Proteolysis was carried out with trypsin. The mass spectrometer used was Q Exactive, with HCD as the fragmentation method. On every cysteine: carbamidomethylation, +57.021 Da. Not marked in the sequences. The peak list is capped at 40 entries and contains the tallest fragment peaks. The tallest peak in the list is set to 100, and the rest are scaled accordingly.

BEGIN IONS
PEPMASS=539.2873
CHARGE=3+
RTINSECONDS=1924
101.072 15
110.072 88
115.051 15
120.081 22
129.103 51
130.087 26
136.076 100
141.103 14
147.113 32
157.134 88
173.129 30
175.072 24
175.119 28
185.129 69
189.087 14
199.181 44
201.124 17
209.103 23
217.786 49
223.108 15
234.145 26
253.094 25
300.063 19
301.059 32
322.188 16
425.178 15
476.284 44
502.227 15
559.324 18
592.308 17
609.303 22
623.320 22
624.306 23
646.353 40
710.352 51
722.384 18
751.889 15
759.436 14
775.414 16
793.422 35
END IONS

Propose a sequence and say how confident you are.
LALAHDTALSM[Oxidation]K[GG]SK
Assignment confidence: 0.99

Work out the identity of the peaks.
y1 (147.11) | y2 (234.15) | y3 (476.28) | y4 (623.32) | y5 (710.35) | y10^2 (624.31) | y13^2 (751.89) | b2 (185.13) | b7 (722.38) | b8 (793.42) | y1-H2O (129.10) | y1-NH3 (130.09) | y4-CH4SO (559.32) | y5-CH4SO (646.35) | y6-CH4SO (759.44) | y10-CH4SO^2 (592.31) | b8-H2O (775.41) | a2 (157.13) | LS-CO internal (173.13) | LS internal (201.12) | AH internal (209.10) | HD internal (253.09) | LAH internal (322.19) | AHDT internal (425.18) | H immonium (110.07)

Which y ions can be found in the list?
y1, y2, y3, y4, y5, y10 and y13.